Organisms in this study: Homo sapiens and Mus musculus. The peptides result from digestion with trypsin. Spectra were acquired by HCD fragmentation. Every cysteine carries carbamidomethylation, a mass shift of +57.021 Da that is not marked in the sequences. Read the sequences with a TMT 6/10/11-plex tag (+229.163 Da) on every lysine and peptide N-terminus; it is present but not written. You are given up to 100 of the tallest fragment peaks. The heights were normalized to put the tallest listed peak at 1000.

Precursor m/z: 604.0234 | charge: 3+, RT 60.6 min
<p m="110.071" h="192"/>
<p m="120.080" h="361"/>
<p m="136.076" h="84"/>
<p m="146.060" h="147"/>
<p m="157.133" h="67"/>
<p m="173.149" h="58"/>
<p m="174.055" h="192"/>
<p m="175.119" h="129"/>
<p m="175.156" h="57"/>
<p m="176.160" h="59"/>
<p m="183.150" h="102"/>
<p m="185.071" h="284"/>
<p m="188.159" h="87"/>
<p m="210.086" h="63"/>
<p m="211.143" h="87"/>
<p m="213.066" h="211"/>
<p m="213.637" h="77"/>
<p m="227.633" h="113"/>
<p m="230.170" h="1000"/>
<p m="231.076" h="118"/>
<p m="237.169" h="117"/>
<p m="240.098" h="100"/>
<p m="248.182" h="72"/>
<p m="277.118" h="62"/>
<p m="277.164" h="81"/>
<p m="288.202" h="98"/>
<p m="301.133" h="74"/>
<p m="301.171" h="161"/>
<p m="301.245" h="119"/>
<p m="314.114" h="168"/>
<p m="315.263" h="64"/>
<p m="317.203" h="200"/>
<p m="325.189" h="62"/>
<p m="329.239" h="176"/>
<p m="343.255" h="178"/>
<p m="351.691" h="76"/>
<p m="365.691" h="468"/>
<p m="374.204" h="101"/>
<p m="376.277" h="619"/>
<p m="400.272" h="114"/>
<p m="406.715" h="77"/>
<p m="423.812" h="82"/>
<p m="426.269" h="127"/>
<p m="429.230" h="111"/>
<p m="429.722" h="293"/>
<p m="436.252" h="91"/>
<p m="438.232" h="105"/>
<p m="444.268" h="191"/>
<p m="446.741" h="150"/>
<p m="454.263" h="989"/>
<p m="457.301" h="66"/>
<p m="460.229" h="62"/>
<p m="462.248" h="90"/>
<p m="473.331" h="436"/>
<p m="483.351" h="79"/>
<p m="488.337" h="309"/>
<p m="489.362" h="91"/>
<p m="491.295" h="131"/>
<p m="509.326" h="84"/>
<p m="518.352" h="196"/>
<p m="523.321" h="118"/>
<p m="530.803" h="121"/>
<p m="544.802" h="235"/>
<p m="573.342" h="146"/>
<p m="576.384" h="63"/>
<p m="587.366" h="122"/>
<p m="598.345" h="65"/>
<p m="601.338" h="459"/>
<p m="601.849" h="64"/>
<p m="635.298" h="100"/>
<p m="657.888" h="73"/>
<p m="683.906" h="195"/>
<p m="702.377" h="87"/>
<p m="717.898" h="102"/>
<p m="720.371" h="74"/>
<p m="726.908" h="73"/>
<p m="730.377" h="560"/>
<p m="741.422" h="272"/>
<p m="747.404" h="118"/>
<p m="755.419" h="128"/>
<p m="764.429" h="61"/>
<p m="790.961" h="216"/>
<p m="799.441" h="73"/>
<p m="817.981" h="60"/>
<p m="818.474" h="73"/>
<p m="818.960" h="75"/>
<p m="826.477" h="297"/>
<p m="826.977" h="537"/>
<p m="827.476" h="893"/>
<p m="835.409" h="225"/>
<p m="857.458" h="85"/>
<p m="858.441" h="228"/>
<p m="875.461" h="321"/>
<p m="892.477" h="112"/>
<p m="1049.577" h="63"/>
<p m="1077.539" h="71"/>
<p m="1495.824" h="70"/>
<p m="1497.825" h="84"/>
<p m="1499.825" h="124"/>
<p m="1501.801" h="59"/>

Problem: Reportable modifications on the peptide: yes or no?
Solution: No modification to report.

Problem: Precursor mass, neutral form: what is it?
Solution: Neutral mass: 1809.048 Da; formula: (m/z − 1.00728) × 3.

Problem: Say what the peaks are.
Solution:
* 376.277 = y1 +K
* 423.812 = y3 2+ +IK
* 488.337 = y4 2+ +E
* 683.906 = y7 2+ +FED
* 741.422 = y8 2+ +D
* 329.239 = b1 +V
* 444.268 = b2 +D
* 720.371 = b4 +FE
* 835.409 = b5 +D
* 1077.539 = b7 +EI
* 717.898 = b8 2+ +K
* 601.849 = y6-NH3 2+
* 702.377 = b4-H2O
* 301.245 = a1
* 598.345 = p-NH3 3+
* 120.080 = immonium F
* 230.170 = cleaved tag

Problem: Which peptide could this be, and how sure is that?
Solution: VDFEDEIKK (confident, 98%)

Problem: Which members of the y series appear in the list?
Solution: y1, y3, y4, y7 and y8.